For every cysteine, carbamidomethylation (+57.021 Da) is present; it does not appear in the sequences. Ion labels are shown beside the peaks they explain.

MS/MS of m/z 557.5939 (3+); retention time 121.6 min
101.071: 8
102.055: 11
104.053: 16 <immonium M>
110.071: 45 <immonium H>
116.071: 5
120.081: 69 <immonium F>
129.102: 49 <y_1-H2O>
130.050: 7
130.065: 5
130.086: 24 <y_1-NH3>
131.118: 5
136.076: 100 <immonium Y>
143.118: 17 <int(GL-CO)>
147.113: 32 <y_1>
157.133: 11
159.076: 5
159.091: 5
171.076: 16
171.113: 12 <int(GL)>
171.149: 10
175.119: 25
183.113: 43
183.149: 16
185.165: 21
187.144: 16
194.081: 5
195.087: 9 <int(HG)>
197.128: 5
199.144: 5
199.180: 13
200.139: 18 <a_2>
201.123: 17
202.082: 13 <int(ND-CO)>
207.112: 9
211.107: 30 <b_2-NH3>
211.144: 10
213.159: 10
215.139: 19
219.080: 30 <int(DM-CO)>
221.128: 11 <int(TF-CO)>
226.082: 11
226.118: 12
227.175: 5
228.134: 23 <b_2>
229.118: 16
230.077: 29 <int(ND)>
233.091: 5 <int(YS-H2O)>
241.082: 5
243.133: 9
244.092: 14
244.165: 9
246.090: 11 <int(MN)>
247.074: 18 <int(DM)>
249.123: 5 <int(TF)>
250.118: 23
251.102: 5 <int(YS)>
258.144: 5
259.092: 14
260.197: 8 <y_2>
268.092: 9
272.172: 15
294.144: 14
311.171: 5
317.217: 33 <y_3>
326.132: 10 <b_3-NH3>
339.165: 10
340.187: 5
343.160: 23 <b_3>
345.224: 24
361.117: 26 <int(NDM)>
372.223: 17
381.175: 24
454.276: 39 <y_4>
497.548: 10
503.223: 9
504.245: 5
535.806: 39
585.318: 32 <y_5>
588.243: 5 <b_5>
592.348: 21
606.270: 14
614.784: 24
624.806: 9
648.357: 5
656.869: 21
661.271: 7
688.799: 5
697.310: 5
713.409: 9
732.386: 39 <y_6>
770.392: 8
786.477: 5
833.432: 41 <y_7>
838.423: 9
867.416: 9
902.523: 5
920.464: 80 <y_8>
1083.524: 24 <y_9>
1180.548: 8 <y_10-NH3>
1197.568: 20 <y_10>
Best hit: LNDMNYSTFMHGLK
Assignment confidence: confident
Other candidates: none in contention
Molecular formula: C73H111N19O22S2
Precursor error: +0.4 ppm
Matched intensity: 56%
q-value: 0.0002
Neutral mass: 1669.760 Da

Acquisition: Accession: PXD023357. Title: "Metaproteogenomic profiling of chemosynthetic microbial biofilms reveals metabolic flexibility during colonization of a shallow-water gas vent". The protease used was trypsin.